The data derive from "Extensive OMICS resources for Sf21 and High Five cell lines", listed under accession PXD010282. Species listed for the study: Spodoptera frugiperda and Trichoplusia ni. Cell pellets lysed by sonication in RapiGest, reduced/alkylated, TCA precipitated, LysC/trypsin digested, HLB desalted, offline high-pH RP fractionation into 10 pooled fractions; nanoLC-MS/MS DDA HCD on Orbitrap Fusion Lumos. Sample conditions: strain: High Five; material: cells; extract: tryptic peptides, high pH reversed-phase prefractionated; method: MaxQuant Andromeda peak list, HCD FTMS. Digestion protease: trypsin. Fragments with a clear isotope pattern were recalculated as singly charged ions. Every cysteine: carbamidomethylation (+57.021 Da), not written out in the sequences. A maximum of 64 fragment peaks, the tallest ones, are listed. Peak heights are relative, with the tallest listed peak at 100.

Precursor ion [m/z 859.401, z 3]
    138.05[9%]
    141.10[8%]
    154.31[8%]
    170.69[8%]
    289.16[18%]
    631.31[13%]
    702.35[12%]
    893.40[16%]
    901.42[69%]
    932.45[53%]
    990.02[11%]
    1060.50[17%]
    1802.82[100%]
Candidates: {"FNANISQPPTESTEQTEANLDNR": "very likely, 90%"}
Modified residues: none
Formula: C106H166N32O43
Calculated monoisotopic mass: 2575.1787 Da
Share of listed intensity explained: 53%
Bonds covered: 6 of 22
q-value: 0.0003
Protein match: HEAT repeat-containing protein 5B (LOC113499540, A0A7E5W5E2)
Location: 1532-1554
Protein's organism: Trichoplusia ni
Stretches of unproven order: F1-Q7, P8-E14, T16-E17, N19-D21, N22-R23
Fragment annotation: {"y2": 289.16, "y5": 631.31, "y6": 702.35, "y16++": 901.42, "y8": 932.45, "y9": 1060.50}